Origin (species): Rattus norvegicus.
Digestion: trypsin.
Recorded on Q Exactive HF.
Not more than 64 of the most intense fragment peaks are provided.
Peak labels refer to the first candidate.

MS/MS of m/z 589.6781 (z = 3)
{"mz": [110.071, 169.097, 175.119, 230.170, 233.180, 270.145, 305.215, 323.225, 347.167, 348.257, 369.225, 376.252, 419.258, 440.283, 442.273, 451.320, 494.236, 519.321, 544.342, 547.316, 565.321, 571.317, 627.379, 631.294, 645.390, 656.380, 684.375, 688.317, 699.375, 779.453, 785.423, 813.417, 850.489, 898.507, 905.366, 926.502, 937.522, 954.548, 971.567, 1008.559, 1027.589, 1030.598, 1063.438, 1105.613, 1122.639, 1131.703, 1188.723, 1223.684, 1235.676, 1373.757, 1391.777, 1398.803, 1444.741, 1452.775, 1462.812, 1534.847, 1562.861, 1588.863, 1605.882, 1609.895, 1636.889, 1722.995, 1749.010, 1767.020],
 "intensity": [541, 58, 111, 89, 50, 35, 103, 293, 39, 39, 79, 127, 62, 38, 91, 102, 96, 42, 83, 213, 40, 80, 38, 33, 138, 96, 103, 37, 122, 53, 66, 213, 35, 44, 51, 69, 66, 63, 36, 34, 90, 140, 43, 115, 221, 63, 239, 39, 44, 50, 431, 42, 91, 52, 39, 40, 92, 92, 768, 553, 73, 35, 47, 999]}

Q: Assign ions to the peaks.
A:
- y1+ +R, 175.119
- y3+ +PP, 369.225
- y9+, 954.548
- y11+ +PA, 1122.639
- y12+ +T, 1223.684
- y14+ +PA, 1391.777
- b1+ +(tmtpro)-A, 376.252
- b3+ +PA, 544.342
- b4+ +T, 645.390
- b12+, 1398.803
- y5-NH3+, 565.321
- y7-NH3+, 779.453
- y8-NH3+, 850.489
- y9-NH3+, 937.522
- y10-NH3+, 1008.559
- y11-NH3+, 1105.613
- y14-H2O+, 1373.757
- b4-H2O+, 627.379
- a1+, 348.257
- parent+, 1767.020
- internal PAT, 270.145
- cleaved tag, 305.215

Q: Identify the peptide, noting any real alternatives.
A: (tmtpro)-APATPASATLGRPPR
Est. probability: 99%

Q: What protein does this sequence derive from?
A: ABI gene family member 3 (Abi3, F7FKP3), residues 176 to 190.

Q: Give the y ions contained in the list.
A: y1, y3, y9, y11, y12 and y14.

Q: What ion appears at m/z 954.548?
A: The peak at m/z 954.548 is assigned to y9+, which represents the last 9 residues (SATLGRPPR), charge 1+.

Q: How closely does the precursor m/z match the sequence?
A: The expected m/z is 589.6781, making the error +0.1 ppm.